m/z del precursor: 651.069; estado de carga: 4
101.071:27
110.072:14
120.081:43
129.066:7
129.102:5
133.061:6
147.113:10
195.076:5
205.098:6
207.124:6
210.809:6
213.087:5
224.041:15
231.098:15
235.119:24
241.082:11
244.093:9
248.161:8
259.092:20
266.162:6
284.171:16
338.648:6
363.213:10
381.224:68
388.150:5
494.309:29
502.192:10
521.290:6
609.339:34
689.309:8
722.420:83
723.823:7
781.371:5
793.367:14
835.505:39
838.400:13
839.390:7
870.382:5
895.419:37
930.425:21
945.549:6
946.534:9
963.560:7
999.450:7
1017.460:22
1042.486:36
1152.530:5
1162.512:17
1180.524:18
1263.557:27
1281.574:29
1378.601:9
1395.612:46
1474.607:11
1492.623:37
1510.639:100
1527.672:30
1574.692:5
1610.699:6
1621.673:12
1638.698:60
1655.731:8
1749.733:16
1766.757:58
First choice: RGMM[+15.9949]TTVHSYTNDQQILDLPHK
Confidence in the match: 60%
Could also be: RGM[+15.9949]MTTVHSYTNDQQILDLPHK, 40%
The doubt is over which residue is modified.
Protein's organism: Bacillus subtilis
Annotated peaks for the first candidate:
m/z 1510.64: b13
m/z 722.42: y6
m/z 381.22: y3
m/z 1638.70: b14
m/z 1766.76: b15
m/z 1395.61: b12
m/z 835.51: y7
m/z 1492.62: b13-18
m/z 609.34: y5
m/z 494.31: y4
m/z 1281.57: b11
m/z 1263.56: b11-18
m/z 101.07: Imm-Q
m/z 235.12: internal PH
m/z 1017.46: b9
m/z 930.43: b8
m/z 1180.52: b10
m/z 1162.51: b10-18
m/z 1749.73: b15-17
m/z 284.17: y2
m/z 110.07: Imm-H
m/z 793.37: b7
m/z 1621.67: b14-17
m/z 147.11: y1
m/z 363.21: y3-18
m/z 244.09: internal DQ
m/z 946.53: y8-17
m/z 689.31: b12-18^2
m/z 999.45: b9-18
m/z 963.56: y8
m/z 945.55: y8-18
m/z 266.16: y2-18
m/z 207.12: internal PH-28
m/z 338.65: b6-18^2
m/z 1610.70: a14
m/z 1574.69: b14-64
m/z 129.10: y1-18
m/z 1152.53: a10

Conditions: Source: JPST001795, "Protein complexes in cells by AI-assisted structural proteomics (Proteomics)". Source species: Bacillus subtilis subsp. subtilis str. 168. In-cell crosslinking mass spectrometry (DSSO crosslinker) and co-fractionation mass spectrometry were combined to identify protein–protein interactions in Bacillus subtilis 168. The interactions were then modelled with AlphaFold-Multimer. A whole-cell label-free proteome of untreated cells was used to estimate protein abundance. Experimental condition: strain: 168. Proteins were digested with trypsin. Analysis was carried out on Q Exactive.